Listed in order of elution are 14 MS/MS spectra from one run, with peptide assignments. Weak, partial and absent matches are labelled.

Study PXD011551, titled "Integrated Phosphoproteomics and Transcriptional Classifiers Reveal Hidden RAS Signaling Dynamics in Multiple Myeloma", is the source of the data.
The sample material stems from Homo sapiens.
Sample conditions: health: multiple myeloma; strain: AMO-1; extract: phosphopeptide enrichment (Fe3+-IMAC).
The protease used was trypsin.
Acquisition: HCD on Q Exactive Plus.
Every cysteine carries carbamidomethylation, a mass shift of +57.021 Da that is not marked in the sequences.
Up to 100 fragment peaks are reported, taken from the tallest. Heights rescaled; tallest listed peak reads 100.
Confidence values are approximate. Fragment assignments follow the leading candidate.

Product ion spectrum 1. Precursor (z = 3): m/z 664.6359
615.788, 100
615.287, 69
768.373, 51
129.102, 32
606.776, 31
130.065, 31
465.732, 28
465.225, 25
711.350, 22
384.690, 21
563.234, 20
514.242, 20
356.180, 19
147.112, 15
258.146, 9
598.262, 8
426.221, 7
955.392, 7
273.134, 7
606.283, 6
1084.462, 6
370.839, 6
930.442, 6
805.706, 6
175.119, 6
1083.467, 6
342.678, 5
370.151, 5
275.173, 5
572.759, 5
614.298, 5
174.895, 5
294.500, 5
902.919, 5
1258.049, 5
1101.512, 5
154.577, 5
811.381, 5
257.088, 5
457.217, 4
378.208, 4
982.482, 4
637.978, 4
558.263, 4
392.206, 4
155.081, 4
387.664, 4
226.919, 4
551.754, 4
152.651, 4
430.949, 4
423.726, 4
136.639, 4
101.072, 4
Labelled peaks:
175.119	y1+ +R
426.221	y3+ +HN
614.298	y5+ +TS
711.350	y6+ +P
356.180	y6++
768.373	y7+ +G
384.690	y7++
982.482	y9+ +DV
563.234	b9++
342.678	b6-H3PO4++
392.206	b7-H3PO4++
514.242	b9-H3PO4++
Top candidate: KRSNS(ph)EVEDVGPTSHNR
Posterior probability: 55%
Next best: KRS(ph)NSEVEDVGPTSHNR, 40%
The peaks do not settle the modification site.

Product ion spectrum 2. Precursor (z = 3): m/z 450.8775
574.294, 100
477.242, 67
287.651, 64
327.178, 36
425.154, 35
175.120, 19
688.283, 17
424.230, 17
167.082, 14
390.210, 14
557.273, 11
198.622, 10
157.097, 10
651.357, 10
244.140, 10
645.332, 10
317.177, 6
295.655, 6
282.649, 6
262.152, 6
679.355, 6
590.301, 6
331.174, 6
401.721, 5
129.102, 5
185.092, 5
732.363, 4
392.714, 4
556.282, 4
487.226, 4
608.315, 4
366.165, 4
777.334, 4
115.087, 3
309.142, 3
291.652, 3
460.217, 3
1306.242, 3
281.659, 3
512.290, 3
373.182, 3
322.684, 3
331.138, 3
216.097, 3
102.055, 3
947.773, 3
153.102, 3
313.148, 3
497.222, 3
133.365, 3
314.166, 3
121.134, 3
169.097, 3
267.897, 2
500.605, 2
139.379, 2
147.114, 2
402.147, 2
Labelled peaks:
175.120	y1+ +R
262.152	y2+ +S
390.210	y3+ +Q
477.242	y4+ +S
574.294	y5+ +P
287.651	y5++
645.332	y6+ +A
732.363	y7+ +S
244.140	b2+ +SR
425.154	b3+ +T(ph)
777.334	b7+
373.182	y3-NH3+
460.217	y4-NH3+
556.282	y5-H2O+
557.273	y5-NH3+
314.166	y6-H2O++
327.178	b3-H3PO4+
424.230	b4-H3PO4+
608.315	b6-H3PO4+
688.283	b6-H2O+
679.355	b7-H3PO4+
157.097	int. PS-CO
167.082	int. PS-H2O
169.097	int. AP
185.092	int. PS
216.097	int. SQ
313.148	int. PSQ
Top candidate: SRT(ph)PPSAPSQSR
Posterior probability: 95%
Mods: phosphorylation on T3
Calculated monoisotopic mass: 1349.6089 Da
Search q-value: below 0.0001

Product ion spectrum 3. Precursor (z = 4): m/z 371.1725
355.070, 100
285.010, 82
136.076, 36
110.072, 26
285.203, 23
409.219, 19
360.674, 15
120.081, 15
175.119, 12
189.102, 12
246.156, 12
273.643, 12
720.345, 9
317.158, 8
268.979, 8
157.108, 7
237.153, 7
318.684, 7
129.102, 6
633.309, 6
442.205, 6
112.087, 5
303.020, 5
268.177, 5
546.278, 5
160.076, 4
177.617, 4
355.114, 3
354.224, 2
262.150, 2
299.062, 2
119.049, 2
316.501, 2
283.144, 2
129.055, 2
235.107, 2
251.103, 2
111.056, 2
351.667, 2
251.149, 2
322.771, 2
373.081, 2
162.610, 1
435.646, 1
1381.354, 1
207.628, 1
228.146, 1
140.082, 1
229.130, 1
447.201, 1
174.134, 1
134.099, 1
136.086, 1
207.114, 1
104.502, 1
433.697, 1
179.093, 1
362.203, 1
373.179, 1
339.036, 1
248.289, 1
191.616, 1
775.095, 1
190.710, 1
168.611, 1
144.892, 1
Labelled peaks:
175.119	y1+ +R
246.156	y2+ +A
409.219	y3+ +Y
546.278	y4+ +H
273.643	y4++
633.309	y5+ +S
317.158	y5++
720.345	y6+ +S
360.674	y6++
442.205	y7++ +Y
285.203	b2+ +RK
157.108	y1-H2O+
228.146	y2-H2O+
229.130	y2-NH3+
351.667	y6-H2O++
433.697	y7-NH3++
268.177	b2-NH3+
134.099	b2-H2O++
354.224	b3-H3PO4+
177.617	b3-H3PO4++
251.149	b4-H3PO4++
207.114	int. YA-CO
235.107	int. YA
251.103	int. YS
110.072	Imm-H
112.087	Imm-R-NH3
120.081	Imm-F
136.076	Imm-Y
Top candidate: RKS(ph)FYSSHYAR
Posterior probability: 99%
Mods: phosphorylation on S3
Calculated monoisotopic mass: 1480.6613 Da
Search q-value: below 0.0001

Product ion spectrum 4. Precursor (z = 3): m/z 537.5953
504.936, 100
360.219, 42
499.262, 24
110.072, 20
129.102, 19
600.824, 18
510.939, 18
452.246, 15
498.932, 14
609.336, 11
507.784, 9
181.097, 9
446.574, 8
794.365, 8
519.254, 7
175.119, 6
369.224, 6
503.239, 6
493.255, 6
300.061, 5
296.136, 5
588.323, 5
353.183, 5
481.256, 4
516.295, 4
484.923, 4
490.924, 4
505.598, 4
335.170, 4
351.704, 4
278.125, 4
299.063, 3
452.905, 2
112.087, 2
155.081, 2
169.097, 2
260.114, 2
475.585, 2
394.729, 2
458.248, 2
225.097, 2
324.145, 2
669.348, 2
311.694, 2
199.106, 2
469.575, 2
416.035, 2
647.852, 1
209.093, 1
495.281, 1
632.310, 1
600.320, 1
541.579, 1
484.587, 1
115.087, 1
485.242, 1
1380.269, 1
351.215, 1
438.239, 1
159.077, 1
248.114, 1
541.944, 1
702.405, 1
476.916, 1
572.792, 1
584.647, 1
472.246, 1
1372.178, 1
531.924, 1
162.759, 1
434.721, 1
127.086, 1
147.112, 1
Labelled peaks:
175.119	y1+ +R
369.224	y3+ +PP
311.694	y5++ +PR
360.219	y6++ +P
159.077	b2+ +AS
296.136	b3+ +H
351.215	y3-H2O+
702.405	y6-NH3+
351.704	y6-NH3++
394.729	y7-H3PO4++
516.295	y9-H3PO4++
609.336	y10-H3PO4++
278.125	b3-H2O+
794.365	b7-H3PO4+
572.792	b10-H3PO4++
504.936	p-H3PO4+++
531.924	p-NH3+++
225.097	int. SH
324.145	int. HW
110.072	Imm-H
112.087	Imm-R-NH3
Top candidate: ASHWSRS(ph)PPRPPR
Posterior probability: 98%
Mods: phosphorylation on S7
Calculated monoisotopic mass: 1609.7627 Da

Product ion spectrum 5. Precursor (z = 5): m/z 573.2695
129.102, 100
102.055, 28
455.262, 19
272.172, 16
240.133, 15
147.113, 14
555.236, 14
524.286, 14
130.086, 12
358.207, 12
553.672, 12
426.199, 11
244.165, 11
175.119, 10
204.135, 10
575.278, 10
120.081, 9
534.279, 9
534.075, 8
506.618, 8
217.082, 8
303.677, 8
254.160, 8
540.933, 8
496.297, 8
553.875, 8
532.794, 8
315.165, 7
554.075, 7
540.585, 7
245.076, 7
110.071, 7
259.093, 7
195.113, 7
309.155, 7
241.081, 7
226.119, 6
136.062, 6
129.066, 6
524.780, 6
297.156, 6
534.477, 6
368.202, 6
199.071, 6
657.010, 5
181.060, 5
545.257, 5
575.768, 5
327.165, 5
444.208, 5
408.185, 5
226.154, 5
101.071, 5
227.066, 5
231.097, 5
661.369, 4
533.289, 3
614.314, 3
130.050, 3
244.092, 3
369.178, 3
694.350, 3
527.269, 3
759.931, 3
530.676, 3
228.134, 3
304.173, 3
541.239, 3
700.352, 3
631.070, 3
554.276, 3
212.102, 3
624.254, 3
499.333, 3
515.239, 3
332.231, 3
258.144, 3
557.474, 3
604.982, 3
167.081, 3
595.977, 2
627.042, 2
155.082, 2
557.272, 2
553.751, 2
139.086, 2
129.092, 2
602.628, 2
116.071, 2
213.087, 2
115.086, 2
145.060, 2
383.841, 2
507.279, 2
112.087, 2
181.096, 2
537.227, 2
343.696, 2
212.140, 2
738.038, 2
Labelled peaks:
147.113	y1+ +K
358.207	y3+ +PN
455.262	y4+ +P
228.134	y4++
661.369	y11++
506.618	y13+++ +PV
254.160	b2+ +RP
368.202	b3+ +N
496.297	b4+ +K
129.102	y1-H2O+
130.086	y1-NH3+
303.677	b5-H2O++
304.173	b5-NH3++
624.254	b10-H3PO4++
553.672	p-H3PO4^5
101.071	Imm-Q
102.055	Imm-E
112.087	Imm-R-NH3
553.875	p-H3PO4^5 M+1
554.075	p-H3PO4^5 M+2
554.276	p-H3PO4^5 M+3
Top candidate: RPNKQEES(ph)ES(ph)PVERPLKENPPNK
Posterior probability: 90%
Mods: phosphorylation on S8 and phosphorylation on S10
Calculated monoisotopic mass: 2861.3110 Da
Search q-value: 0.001

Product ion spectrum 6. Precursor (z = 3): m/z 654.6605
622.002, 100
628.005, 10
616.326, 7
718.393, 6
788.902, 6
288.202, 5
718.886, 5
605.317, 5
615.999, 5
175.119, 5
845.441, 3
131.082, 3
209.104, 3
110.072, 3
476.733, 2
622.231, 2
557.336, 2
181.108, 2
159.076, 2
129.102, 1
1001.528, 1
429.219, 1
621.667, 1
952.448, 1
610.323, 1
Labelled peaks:
175.119	y1+ +R
288.202	y2+ +L
159.076	b2+ +SA
429.219	b5+ +GGR
952.448	b11+
476.733	b11++
718.393	y15-H3PO4++
788.902	b18-H3PO4++
131.082	a2+
622.002	p-H3PO4+++
Top candidate: SAGGRPGSGPQLGTGRGT(ph)LR
Posterior probability: 50%
Next best: SAGGRPGSGPQLGT(ph)GRGTLR, 35%; other, 15%
The peaks do not settle the modification site.

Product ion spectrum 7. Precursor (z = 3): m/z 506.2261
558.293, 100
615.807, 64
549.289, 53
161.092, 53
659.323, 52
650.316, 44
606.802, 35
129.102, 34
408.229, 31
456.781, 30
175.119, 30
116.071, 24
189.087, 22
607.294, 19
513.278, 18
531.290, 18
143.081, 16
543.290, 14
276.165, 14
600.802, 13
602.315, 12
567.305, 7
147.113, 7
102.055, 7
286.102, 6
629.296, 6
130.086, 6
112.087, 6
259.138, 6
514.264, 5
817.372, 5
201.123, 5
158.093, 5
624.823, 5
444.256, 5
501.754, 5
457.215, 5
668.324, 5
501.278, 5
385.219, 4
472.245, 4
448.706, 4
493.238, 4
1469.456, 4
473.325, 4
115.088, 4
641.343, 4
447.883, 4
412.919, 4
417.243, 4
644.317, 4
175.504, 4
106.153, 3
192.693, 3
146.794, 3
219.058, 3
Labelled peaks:
175.119	y1+ +R
276.165	y2+ +T
607.294	y10++
189.087	b2+ +TS
817.372	b7+
158.093	y1-NH3+
259.138	y2-NH3+
444.256	y4-H3PO4+
531.290	y5-H3PO4+
602.315	y6-H3PO4+
501.754	y9-H3PO4++
558.293	y10-H3PO4++
615.807	y11-H3PO4++
659.323	y12-H3PO4++
286.102	b3-H2O+
161.092	a2+
201.123	int. VT
385.219	int. DLR
514.264	int. LRDE
102.055	Imm-E
112.087	Imm-R-NH3
Top candidate: TSDLRDEASS(ph)VTR
Posterior probability: 55%
Next best: TSDLRDEAS(ph)SVTR, 40%
The peaks do not settle the modification site.

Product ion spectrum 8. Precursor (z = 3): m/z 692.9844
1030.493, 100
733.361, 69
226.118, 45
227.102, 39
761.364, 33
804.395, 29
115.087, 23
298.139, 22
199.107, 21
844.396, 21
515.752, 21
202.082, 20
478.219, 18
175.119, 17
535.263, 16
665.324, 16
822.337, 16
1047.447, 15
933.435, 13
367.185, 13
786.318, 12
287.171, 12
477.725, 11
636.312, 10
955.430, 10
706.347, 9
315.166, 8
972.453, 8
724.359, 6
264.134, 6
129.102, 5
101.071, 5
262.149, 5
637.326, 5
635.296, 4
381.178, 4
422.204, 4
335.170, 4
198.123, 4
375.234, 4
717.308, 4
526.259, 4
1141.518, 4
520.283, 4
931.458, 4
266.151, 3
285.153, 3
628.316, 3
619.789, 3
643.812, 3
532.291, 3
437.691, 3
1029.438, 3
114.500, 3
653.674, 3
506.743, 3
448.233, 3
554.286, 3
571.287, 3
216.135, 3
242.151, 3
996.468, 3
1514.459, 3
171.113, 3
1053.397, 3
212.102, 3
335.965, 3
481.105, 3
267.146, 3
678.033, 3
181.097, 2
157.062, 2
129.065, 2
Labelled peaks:
175.119	y1+ +R
448.233	y3+ +SW
535.263	y4+ +S
636.312	y5+ +T
733.361	y6+ +P
367.185	y6++
804.395	y7+ +A
933.435	y8+ +E
1030.493	y9+ +P
515.752	y9++
628.316	y11++ +PQ
216.135	b2+ +KS
822.337	b8+
1047.447	b10+ +PQ
506.743	y9-H2O++
1141.518	y10-NH3+
619.789	y11-NH3++
198.123	b2-H2O+
199.107	b2-NH3+
285.153	b3-H3PO4+
637.326	b7-H3PO4+
717.308	b7-H2O+
724.359	b8-H3PO4+
1029.438	b10-H2O+
226.118	int. PQ
227.102	int. PE
266.151	int. PPA
298.139	int. PEA
101.071	Imm-Q
Top candidate: KSS(ph)PPASSPQPEAPTSSWR
Posterior probability: 75%
Next best: KSSPPAS(ph)SPQPEAPTSSWR, 10%; KSSPPASS(ph)PQPEAPTSSWR, 10%
The peaks do not settle the modification site.

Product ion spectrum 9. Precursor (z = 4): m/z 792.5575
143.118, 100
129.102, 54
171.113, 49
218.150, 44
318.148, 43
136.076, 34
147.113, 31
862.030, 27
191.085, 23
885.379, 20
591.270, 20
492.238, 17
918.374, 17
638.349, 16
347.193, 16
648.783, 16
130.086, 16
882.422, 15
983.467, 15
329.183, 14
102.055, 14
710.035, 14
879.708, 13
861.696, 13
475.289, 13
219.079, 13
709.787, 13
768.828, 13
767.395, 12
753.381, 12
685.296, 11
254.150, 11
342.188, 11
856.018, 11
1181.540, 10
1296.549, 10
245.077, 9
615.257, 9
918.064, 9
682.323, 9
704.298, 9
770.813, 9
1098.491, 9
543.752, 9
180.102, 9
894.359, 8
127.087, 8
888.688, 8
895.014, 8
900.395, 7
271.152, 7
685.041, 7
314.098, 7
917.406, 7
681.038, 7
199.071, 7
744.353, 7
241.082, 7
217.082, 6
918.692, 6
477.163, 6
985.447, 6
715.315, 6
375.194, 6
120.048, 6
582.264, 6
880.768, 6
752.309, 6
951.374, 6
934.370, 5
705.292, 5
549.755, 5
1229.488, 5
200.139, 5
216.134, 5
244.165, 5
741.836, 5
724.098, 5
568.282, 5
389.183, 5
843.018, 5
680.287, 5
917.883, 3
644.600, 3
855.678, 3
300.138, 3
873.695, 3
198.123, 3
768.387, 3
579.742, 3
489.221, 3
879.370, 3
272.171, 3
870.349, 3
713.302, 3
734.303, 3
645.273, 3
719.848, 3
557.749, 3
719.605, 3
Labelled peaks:
147.113	y1+ +K
218.150	y2+ +A
347.193	y3+ +E
475.289	y4+ +K
638.349	y5+ +Y
767.395	y6+ +E
882.422	y7+ +D
983.467	y8+ +T
492.238	y8++
1098.491	y9+ +D
549.755	y9++
171.113	b2+ +GL
318.148	b3+ +M(ox)
389.183	b4+ +A
129.102	y1-H2O+
130.086	y1-NH3+
200.139	y2-H2O+
329.183	y3-H2O+
375.194	y6-H2O++
1181.540	y10-H3PO4+
591.270	y10-H3PO4++
1296.549	y11-H3PO4+
648.783	y11-H3PO4++
713.302	y12-H3PO4++
770.813	y13-H3PO4++
254.150	b3-CH4SO+
300.138	b3-H2O+
143.118	a2+
191.085	int. M(ox)A-CO
199.071	int. DT-H2O
217.082	int. DT
219.079	int. M(ox)A
245.077	int. ED
271.152	int. GGR
342.188	int. AGGR
102.055	Imm-E
136.076	Imm-Y
Top candidate: GLM(ox)AGGRPEGQYS(ph)EDEDT(ph)DTDEYKEAK
Posterior probability: 70%
Next best: GLM(ox)AGGRPEGQY(ph)SEDEDT(ph)DTDEYKEAK, 30%
The peaks do not settle the modification site.

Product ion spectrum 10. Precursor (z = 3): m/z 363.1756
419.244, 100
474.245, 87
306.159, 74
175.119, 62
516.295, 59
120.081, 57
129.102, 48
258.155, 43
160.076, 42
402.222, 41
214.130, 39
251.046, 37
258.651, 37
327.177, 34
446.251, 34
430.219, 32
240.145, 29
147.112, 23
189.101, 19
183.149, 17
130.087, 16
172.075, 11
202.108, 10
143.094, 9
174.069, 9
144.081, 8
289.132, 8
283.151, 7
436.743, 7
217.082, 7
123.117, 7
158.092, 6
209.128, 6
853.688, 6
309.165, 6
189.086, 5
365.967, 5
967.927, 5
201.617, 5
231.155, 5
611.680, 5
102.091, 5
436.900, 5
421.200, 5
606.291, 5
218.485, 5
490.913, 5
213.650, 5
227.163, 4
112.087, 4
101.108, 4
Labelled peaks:
175.119	y1+ +R
306.159	y2+ +M
419.244	y3+ +L
516.295	y4+ +P
258.651	y4++
258.155	b2+ +RT
158.092	y1-NH3+
289.132	y2-NH3+
240.145	b2-H2O+
327.177	b3-H3PO4+
474.245	b4-H3PO4+
112.087	Imm-R-NH3
120.081	Imm-F
Top candidate: RTS(ph)FPLMR
Posterior probability: 95%
Next best: RT(ph)SFPLMR, 5%
The peaks do not settle the modification site.
Mods: phosphorylation on S3
Calculated monoisotopic mass: 1086.5046 Da
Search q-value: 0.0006

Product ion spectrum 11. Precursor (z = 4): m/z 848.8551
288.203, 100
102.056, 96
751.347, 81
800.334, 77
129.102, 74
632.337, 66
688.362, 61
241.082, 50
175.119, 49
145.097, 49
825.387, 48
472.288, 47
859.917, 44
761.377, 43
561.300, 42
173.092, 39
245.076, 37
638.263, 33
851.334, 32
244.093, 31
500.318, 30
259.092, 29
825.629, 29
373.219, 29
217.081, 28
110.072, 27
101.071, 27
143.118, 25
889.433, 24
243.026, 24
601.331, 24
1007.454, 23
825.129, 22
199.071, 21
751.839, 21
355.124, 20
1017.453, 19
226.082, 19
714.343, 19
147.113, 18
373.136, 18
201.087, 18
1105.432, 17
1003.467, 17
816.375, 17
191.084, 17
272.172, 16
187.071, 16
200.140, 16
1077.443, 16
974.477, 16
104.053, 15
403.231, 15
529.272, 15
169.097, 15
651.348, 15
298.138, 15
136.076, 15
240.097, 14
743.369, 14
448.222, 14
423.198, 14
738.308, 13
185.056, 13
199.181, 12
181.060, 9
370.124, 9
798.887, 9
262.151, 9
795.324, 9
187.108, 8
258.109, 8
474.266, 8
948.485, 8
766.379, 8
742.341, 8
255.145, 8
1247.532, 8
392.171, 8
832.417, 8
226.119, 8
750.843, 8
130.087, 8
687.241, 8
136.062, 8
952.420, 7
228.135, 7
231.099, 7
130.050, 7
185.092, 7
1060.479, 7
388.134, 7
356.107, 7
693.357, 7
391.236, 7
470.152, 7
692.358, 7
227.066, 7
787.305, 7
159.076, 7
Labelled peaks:
175.119	y1+ +R
288.203	y2+ +L
403.231	y3+ +D
474.266	y4+ +A
561.300	y5+ +S
632.337	y6+ +A
761.377	y7+ +E
832.417	y8+ +A
889.433	y9+ +G
1003.467	y10+ +N
1247.532	y12+ +DE
173.092	b2+ +TA
1105.432	b10+
743.369	y7-H2O+
1007.454	b10-H3PO4+
145.097	a2+
1077.443	a10+
240.097	int. GAE-H2O
258.109	int. GAE
298.138	int. AEP
355.124	int. ENE-H2O
373.136	int. ENE
101.071	Imm-Q
102.056	Imm-E
104.053	Imm-M
110.072	Imm-H
Top candidate: TAMST(ph)PHVAEPAENEQDEQDENGAEASADLR
Posterior probability: 60%
Next best: TAMS(ph)TPHVAEPAENEQDEQDENGAEASADLR, 30%
The peaks do not settle the modification site.

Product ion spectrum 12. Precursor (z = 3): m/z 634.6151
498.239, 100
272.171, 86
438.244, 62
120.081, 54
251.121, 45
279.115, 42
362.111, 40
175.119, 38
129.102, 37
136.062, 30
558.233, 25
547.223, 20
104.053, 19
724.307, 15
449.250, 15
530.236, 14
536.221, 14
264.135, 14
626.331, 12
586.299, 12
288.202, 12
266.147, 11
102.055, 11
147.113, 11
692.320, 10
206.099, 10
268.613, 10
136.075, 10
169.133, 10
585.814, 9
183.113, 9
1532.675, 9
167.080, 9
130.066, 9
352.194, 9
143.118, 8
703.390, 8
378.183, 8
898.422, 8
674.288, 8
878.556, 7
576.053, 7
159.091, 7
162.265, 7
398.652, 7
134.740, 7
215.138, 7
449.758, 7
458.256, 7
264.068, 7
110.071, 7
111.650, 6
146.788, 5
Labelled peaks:
175.119	y1+ +R
272.171	y2+ +P
536.221	y4+ +PS(ph)
268.613	y4++
547.223	y9++
279.115	b2+ +MF
378.183	b3+ +V
438.244	y4-H3PO4+
898.422	y8-H3PO4+
498.239	y9-H3PO4++
1532.675	b15-H3PO4+
251.121	a2+
362.111	int. PPS(ph)
558.233	int. PPS(ph)PV
104.053	Imm-M
120.081	Imm-F
Top candidate: MFVSSSGLPPS(ph)PVPS(ph)PR
Posterior probability: 90%
Mods: phosphorylation on S11 and phosphorylation on S15
Calculated monoisotopic mass: 1900.8196 Da
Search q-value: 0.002

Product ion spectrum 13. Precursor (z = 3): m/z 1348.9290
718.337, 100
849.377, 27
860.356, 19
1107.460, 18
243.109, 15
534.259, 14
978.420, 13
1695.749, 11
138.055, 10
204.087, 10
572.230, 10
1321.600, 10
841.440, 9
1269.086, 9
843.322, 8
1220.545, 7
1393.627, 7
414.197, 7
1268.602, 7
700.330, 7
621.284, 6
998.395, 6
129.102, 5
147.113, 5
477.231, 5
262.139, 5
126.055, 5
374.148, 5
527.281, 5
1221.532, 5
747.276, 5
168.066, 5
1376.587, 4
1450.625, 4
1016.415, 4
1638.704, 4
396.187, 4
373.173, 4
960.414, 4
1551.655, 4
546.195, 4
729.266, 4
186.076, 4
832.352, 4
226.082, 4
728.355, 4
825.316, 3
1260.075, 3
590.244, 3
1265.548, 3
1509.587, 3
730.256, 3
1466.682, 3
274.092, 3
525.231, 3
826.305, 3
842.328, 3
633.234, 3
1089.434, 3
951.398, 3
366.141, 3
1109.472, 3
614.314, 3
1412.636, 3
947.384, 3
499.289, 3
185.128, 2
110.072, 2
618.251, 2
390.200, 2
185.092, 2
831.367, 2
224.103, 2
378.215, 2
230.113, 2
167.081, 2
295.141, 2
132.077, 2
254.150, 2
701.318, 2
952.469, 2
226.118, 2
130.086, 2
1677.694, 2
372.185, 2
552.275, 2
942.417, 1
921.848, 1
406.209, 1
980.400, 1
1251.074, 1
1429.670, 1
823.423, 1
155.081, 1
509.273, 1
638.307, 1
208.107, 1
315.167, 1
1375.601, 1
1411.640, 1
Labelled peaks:
147.113	y1+ +K
262.139	y2+ +D
390.200	y3+ +Q
477.231	y4+ +S
534.259	y5+ +G
621.284	y6+ +S
718.337	y7+ +P
849.377	y8+ +M
978.420	y9+ +E
1107.460	y10+ +E
1220.545	y11+ +L
1321.600	y12+ +T
1450.625	y13+ +E
1551.655	y14+ +T
1638.704	y15+ +S
1695.749	y16+ +G
1268.602	y24++
243.109	b2+ +NQ
374.148	b3+ +M
546.195	b5+ +GD
633.234	b6+ +S
747.276	b7+ +N
860.356	b8+ +I
947.384	b9+ +S
1509.587	b14+
129.102	y1-H2O+
130.086	y1-NH3+
372.185	y3-H2O+
373.173	y3-NH3+
230.113	y4-H2O++
700.330	y7-H2O+
701.318	y7-NH3+
831.367	y8-H2O+
832.352	y8-NH3+
960.414	y9-H2O+
1089.434	y10-H2O+
1677.694	y16-H2O+
1260.075	y24-NH3++
226.082	b2-NH3+
729.266	b7-H2O+
730.256	b7-NH3+
843.322	b8-NH3+
1016.415	b10-H3PO4+
1411.640	b14-H3PO4+
155.081	int. PG
167.081	int. PS-H2O
185.092	int. PS
226.118	int. QP
315.167	int. SNI
414.197	int. QPST
527.281	int. PSTQL
572.230	int. PSGSQD
614.314	int. PSTQLS
Top candidate: NQMGDSNISS(ph)PGLQPSTQLSNLGSTETLEEMPSGSQDK
Posterior probability: 95%
Mods: phosphorylation on S10
Calculated monoisotopic mass: 4043.7613 Da
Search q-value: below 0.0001

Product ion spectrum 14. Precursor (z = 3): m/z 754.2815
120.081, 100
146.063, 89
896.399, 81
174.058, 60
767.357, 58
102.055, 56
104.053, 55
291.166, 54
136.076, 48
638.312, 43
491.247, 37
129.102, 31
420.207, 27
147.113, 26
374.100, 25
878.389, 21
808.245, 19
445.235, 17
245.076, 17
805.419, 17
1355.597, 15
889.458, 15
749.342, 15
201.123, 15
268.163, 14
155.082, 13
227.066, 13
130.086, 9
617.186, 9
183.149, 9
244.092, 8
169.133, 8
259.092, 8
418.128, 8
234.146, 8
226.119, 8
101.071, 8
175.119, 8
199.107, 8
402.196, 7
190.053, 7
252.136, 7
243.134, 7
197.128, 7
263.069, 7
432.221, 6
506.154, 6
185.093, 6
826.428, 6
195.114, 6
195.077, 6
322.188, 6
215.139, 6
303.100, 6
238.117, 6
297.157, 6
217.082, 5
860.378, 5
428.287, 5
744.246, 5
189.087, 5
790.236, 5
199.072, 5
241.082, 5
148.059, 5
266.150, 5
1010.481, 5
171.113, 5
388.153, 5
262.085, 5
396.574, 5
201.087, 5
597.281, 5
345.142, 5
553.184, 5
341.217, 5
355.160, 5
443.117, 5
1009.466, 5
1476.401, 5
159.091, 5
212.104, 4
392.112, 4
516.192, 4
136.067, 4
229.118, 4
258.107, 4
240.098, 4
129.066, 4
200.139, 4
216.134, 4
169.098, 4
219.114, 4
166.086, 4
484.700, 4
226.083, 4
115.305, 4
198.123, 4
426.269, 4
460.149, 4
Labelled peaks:
147.113	y1+ +K
234.146	y2+ +S
291.166	y3+ +G
420.207	y4+ +E
491.247	y5+ +A
638.312	y6+ +F
767.357	y7+ +E
896.399	y8+ +E
174.058	b1+ +(ac)-M
303.100	b2+ +E
418.128	b3+ +D
808.245	b6+ +M(ox)NE
129.102	y1-H2O+
130.086	y1-NH3+
216.134	y2-H2O+
402.196	y4-H2O+
749.342	y7-H2O+
878.389	y8-H2O+
1355.597	y12-H3PO4+
744.246	b6-CH4SO+
790.236	b6-H2O+
146.063	a1+
201.087	int. AE
215.139	int. IE-CO
217.082	int. ED-CO
219.114	int. FA
226.083	int. NE-H2O
227.066	int. ED-H2O
240.098	int. AEG-H2O
241.082	int. EE-H2O
243.134	int. IE
244.092	int. NE
245.076	int. ED
258.107	int. AEG
259.092	int. EE
262.085	int. M(ox)N
263.069	int. DM(ox)
345.142	int. AEGS
374.100	int. EDM(ox)-H2O
392.112	int. EDM(ox)
506.154	int. EDM(ox)N
102.055	Imm-E
104.053	Imm-M
120.081	Imm-F
136.076	Imm-Y
Top candidate: (ac)-MEDM(ox)NEYS(ph)NIEEFAEGSK
Posterior probability: 98%
Mods: acetylation on the N-terminus, oxidation on M4 and phosphorylation on S8
Calculated monoisotopic mass: 2259.8225 Da